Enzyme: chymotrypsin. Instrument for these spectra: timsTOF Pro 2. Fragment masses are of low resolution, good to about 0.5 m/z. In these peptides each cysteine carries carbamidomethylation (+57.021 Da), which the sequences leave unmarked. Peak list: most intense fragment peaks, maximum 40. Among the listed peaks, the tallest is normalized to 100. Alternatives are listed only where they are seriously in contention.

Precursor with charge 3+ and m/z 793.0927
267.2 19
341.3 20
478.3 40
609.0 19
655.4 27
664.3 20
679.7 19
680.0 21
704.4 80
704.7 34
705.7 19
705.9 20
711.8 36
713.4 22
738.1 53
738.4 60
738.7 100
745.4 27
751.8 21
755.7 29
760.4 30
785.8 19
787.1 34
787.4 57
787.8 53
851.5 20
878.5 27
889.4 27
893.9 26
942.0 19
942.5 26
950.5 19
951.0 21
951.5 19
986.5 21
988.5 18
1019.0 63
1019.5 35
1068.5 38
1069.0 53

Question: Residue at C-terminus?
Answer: That is phenylalanine (F).

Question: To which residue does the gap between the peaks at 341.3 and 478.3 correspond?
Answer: Gap 137.0: histidine (H), residue mass 137.1.

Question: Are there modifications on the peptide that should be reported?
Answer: The answer is no.

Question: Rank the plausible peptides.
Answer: IKVHLDKAQQNNVEHKVETF (confidence 0.99)

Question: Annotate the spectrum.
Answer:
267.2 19 y2
341.3 20 b3
478.3 40 b4
609.0 19 y10²⁺
655.4 27 ?
664.3 20 ?
679.7 19 ?
680.0 21 y17³⁺
704.4 80 b18³⁺
704.7 34 ?
705.7 19 ?
705.9 20 ?
711.8 36 ?
713.4 22 ?
738.1 53 ?
738.4 60 b19³⁺
738.7 100 ?
745.4 27 ?
751.8 21 ?
755.7 29 y19³⁺
760.4 30 y6
785.8 19 ?
787.1 34 ?
787.4 57 prec-H2O³⁺
787.8 53 ?
851.5 20 ?
878.5 27 ?
889.4 27 y7
893.9 26 y15²⁺
942.0 19 ?
942.5 26 ?
950.5 19 ?
951.0 21 y16²⁺
951.5 19 ?
986.5 21 ?
988.5 18 y8
1019.0 63 y17²⁺
1019.5 35 ?
1068.5 38 ?
1069.0 53 y18²⁺

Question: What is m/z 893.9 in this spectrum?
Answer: What appears at m/z 893.9 is y15²⁺, namely the last 15 residues (DKAQQNNVEHKVETF), charge 2+.

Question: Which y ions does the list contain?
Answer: y2, y6, y7, y8, y10, y15, y16, y17, y18 and y19.

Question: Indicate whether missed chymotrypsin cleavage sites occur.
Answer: Cleavage was missed after L5, for a total of 1.

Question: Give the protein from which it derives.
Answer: Small ribosomal subunit protein eS7 (RPS7, P62081), residues 154 to 173.